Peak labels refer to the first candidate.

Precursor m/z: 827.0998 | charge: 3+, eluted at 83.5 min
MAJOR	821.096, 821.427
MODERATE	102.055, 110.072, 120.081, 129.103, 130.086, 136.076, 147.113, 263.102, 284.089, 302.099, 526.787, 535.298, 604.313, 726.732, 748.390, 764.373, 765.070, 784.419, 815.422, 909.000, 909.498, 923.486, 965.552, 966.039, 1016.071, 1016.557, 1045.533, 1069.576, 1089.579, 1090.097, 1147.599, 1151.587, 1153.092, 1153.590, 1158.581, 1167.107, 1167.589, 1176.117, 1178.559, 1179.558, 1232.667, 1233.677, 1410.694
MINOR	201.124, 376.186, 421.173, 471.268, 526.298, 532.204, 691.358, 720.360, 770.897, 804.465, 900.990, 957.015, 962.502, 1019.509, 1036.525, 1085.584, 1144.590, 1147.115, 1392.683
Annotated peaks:
147.11  y1
535.30  y5
804.47  y7
471.27  y8++
1069.58  y9
909.00  y15++
965.55  y16++
1016.07  y17++
1089.58  y18++
726.73  y18+++
1147.12  y19++
302.10  b3
1019.51  b9
1410.69  b12
1167.11  b20++
129.10  y1-H2O
130.09  y1-NH3
526.30  y9-H2O++
526.79  y9-NH3++
1167.59  y10-NH3
957.02  y16-NH3++
284.09  b3-H2O
532.20  b5-H2O
1392.68  b12-H2O
1036.53  b18-NH3++
1158.58  b20-NH3++
102.06  a1
821.10  precursor-H2O+++
821.43  precursor-NH3+++
201.12  internal LS
263.10  internal DF
421.17  internal GDFT
110.07  imm(H)
120.08  imm(F)
136.08  imm(Y)
909.50  y15++ isotope
Candidate: EGDFTLSLRLYDQHIRGSPFK [very high, 99%]
Modifications: none
Chemical formula: C112H171N31O33
Calculated monoisotopic mass: 2478.2656 Da
Share of listed intensity explained: 66%
Bond coverage: 11 of 20
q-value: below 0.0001
Observed mass: 2478.278 Da
Residues the ladder does not order: E1-G2, S7-R9, L10-D12, I15-R16, G17-F20

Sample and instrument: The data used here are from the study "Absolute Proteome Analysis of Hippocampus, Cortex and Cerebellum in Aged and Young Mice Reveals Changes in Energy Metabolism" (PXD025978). Sample origin: Mus musculus. The sample: strain: C57BL/10J; extract: SDS lysate, MED FASP LysC and trypsin digest. Cleavage enzyme: trypsin. Instrument: Q Exactive HF (fragmentation by HCD).